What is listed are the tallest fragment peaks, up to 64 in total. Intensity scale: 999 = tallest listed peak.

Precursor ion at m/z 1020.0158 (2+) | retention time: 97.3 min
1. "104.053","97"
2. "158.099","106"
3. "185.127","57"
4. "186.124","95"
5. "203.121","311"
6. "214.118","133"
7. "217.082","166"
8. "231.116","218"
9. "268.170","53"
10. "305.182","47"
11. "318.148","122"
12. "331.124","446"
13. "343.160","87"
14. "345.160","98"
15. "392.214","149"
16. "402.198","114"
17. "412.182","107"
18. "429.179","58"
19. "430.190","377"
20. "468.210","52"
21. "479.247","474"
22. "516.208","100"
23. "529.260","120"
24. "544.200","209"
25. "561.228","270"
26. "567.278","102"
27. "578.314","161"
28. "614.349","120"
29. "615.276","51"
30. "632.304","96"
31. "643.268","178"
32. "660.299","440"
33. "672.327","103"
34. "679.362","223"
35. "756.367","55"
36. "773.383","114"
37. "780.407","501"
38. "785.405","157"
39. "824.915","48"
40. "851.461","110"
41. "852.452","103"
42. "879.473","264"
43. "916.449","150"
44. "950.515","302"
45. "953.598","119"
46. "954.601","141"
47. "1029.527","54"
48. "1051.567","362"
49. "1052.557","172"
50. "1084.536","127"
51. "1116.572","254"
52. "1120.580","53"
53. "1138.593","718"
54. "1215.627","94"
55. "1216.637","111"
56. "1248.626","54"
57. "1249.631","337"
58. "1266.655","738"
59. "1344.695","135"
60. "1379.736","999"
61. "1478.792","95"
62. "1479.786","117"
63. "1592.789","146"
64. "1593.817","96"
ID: MVSENVIQSTAVTTVSSGTK
Match confidence: secure
Modifications: none | Calculated mass: 2038.0252 Da | Mass error: -4.0 ppm | Bonds covered: 15 of 19 | Protein: Aminoacyl tRNA synthase complex-interacting multifunctional protein 1 (AIMP1, Q12904) | Protein positions: 91-110 | Organism: Homo sapiens | Measured neutral mass: 2038.017 Da | Residues the ladder does not order: M1-V2, E4-N5, G18-K20
Peak labels:
1. "104.053","97" = immonium M
2. "158.099","106" = ?
3. "185.127","57" = ?
4. "186.124","95" = int. NV-28
5. "203.121","311" = a2
6. "214.118","133" = int. NV
7. "217.082","166" = int. SE
8. "231.116","218" = b2
9. "268.170","53" = ?
10. "305.182","47" = y3
11. "318.148","122" = b3
12. "331.124","446" = int. SEN
13. "343.160","87" = int. ENV
14. "345.160","98" = ?
15. "392.214","149" = y4
16. "402.198","114" = ?
17. "412.182","107" = ?
18. "429.179","58" = b4-18
19. "430.190","377" = int. VSEN
20. "468.210","52" = ?
21. "479.247","474" = y5
22. "516.208","100" = ?
23. "529.260","120" = ?
24. "544.200","209" = b5-17
25. "561.228","270" = b5
26. "567.278","102" = ?
27. "578.314","161" = y6
28. "614.349","120" = ?
29. "615.276","51" = ?
30. "632.304","96" = a6
31. "643.268","178" = b6-17
32. "660.299","440" = b6
33. "672.327","103" = ?
34. "679.362","223" = y7
35. "756.367","55" = b7-17
36. "773.383","114" = b7
37. "780.407","501" = y8
38. "785.405","157" = ?
39. "824.915","48" = ?
40. "851.461","110" = ?
41. "852.452","103" = y17-18(2+)
42. "879.473","264" = y9
43. "916.449","150" = ?
44. "950.515","302" = y10
45. "953.598","119" = ?
46. "954.601","141" = ?
47. "1029.527","54" = ?
48. "1051.567","362" = y11
49. "1052.557","172" = ?
50. "1084.536","127" = ?
51. "1116.572","254" = ?
52. "1120.580","53" = y12-18
53. "1138.593","718" = y12
54. "1215.627","94" = ?
55. "1216.637","111" = ?
56. "1248.626","54" = y13-18
57. "1249.631","337" = y13-17
58. "1266.655","738" = y13
59. "1344.695","135" = ?
60. "1379.736","999" = y14
61. "1478.792","95" = y15
62. "1479.786","117" = y15 iso1
63. "1592.789","146" = ?
64. "1593.817","96" = ?

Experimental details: Derived from Homo sapiens. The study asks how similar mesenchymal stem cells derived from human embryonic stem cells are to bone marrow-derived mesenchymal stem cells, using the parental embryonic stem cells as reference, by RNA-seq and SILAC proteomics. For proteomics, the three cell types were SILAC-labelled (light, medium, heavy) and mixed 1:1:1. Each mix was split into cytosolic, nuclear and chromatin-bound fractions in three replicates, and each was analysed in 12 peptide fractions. Sample details: material: cultured cells; method: SILAC triplex (light, medium, heavy), Q Exactive HCD DDA; mixed cell types: embryonic stem cells, embryonic stem cell-derived MSC, bone marrow-derived MSC; extract: chromatin-bound protein fraction; fraction: 5. Fragmentation type: HCD.